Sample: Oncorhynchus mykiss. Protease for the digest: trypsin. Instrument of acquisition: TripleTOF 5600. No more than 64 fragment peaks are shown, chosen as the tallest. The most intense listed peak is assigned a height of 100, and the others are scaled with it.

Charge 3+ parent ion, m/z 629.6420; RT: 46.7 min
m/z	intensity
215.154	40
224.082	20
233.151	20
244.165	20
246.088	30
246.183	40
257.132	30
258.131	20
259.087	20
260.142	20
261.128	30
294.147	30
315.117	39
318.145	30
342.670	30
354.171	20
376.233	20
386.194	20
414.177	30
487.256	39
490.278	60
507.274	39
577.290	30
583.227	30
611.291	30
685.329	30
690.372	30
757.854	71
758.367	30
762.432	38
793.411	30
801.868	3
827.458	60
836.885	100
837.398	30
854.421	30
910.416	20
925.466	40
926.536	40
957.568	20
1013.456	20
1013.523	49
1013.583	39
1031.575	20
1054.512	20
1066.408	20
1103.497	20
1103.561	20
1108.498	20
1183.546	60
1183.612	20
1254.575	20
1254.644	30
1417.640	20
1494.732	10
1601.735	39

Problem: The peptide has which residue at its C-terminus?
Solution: Lysine (K).

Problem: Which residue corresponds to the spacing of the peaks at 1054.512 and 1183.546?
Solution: Measured gap 129.034 versus residue mass 129.043: a match to glutamate (E).

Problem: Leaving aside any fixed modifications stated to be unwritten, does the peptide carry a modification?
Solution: Nope.

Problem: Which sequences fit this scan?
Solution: TLASPYAEEYKEQMVK
Posterior probability: 99%

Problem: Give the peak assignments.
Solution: 246.183 [y2] | 925.466 [y7] | 1054.512 [y8] | 1183.546 [y9] | 1254.575 [y10] | 1417.640 [y11] | 757.854 [y12++] | 1601.735 [y13] | 836.885 [y14++]

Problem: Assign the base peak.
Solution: m/z 836.885 is identified as y14++, representing the last 14 residues (ASPYAEEYKEQMVK), charge 2+.

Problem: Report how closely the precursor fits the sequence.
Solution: Calculation gives m/z 629.6450, hence an error of -4.8 ppm.